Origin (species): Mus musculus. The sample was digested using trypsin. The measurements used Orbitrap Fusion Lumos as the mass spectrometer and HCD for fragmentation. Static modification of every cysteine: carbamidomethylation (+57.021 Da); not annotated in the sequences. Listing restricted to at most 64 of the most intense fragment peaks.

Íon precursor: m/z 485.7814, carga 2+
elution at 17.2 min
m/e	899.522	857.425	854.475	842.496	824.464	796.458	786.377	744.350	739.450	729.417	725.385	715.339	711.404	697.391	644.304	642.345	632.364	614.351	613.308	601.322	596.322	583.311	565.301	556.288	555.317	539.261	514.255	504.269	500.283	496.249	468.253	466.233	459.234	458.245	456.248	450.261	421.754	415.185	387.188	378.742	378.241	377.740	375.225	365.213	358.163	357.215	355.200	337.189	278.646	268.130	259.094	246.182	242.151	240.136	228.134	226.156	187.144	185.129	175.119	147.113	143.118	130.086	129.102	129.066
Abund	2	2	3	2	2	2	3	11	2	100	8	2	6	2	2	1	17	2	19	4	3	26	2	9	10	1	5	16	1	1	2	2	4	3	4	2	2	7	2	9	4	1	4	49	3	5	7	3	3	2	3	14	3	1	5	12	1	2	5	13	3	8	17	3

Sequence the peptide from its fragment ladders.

Neutral mass 969.548 Da (precursor m/z 485.7814, 2+).

y ions read from the C-terminal end; the starting point is water plus a proton (19.018):
y1 147.113: +128.095 = K
y2 246.182: +99.069 = V
y3 375.225: +129.043 = E
y4 504.269: +129.044 = E
y5 632.364: +128.095 = K
y6 729.417: +97.053 = P
y7 842.496: +113.079 = L/I
y8 899.522: +57.026 = G
Beyond the last y ion, up to the whole peptide (MH+): 71.03 = A

b series (read from the N-terminus; start 1.007, a proton):
b? 129.066: +128.059 = a gap that may be Q, or A + G (this step gives no order)
b? 242.151: +113.085 = L/I
b? 725.385: +483.234 = a gap, left open
Mass difference, last b ion to MH+ minus H2O: 227.16 = a gap that may be K + V (this step gives no order)

The spectrum matches AGIPKEEVK, whose calculated mass is 969.549 Da. Note that the steps do not separate L from I.

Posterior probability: 0.99
Matched peaks:
b2 129.066
y1-H2O 129.102
y1-NH3 130.086
y1 147.113
int. PK 226.156
b3 242.151
y2 246.182
int. EE 259.094
int. PKE-H2O 337.189
int. PKE 355.200
y3-H2O 357.215
int. EEV 358.163
y6++ 365.213
y3 375.225
int. KEE 387.188
y7++ 421.754
y8++ 450.261
y4 504.269
int. PKEEV 583.311
y5-H2O 614.351
y5 632.364
a7 697.391
y6-H2O 711.404
b7 725.385
y6 729.417
y7 842.496
y8 899.522